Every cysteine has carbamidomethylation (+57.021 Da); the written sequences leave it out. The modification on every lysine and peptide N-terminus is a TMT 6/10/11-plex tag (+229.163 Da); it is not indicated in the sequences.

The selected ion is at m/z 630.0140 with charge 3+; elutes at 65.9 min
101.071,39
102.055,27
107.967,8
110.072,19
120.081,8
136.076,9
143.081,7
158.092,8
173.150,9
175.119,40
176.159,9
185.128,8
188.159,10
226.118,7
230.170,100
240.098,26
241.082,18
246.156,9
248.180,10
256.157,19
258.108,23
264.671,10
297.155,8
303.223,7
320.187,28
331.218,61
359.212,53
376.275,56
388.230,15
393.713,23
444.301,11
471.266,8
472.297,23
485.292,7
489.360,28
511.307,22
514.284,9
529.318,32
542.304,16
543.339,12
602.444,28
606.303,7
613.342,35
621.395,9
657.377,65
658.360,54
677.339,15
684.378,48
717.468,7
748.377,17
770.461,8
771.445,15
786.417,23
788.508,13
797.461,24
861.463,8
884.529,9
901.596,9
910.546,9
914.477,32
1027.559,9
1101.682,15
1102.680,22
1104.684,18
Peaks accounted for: 101.071 = Imm-Q, 102.055 = Imm-E, 158.092 = y1-NH3, 175.119 = y1, 230.170 = whole tag, 246.156 = y2, 303.223 = a1, 331.218 = b1, 388.230 = y4, 471.266 = y5-CH4SO, 511.307 = b3-H2O, 529.318 = b3, 542.304 = y6-CH4SO, 606.303 = y6, 613.342 = y7-CH4SO, 657.377 = b4, 677.339 = y7, 684.378 = y8-CH4SO, 748.377 = y8, 786.417 = b5, 797.461 = y9-CH4SO, 861.463 = y9, 910.546 = y10-CH4SO, 914.477 = b6, 1027.559 = b7
Sequence: TPTQEQLLAAAM(+15.99)AAAR
Match confidence: 0.90
Also possible: n/a
Calculated monoisotopic mass: 1887.0087 Da | Precursor mass error: +6.1 ppm | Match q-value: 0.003 | Source protein: Adipocyte enhancer-binding protein 1 (AEBP1, Q8IUX7) | Position in protein: 778-793 | Organism: Homo sapiens | Neutral mass: 1887.020 Da | Order taken from the database: P2-T3, A11-M12

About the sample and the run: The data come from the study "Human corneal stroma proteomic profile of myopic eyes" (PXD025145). Species: Homo sapiens. Recorded for this sample: run type: fraction series; material: corneal stroma tissue (surgical lenticule); clinical group: myopia; tmt channels: low myopia (3 pools) and high myopia (3 pools); fraction: fraction 11. Digest: trypsin. Acquisition: HCD on Q Exactive.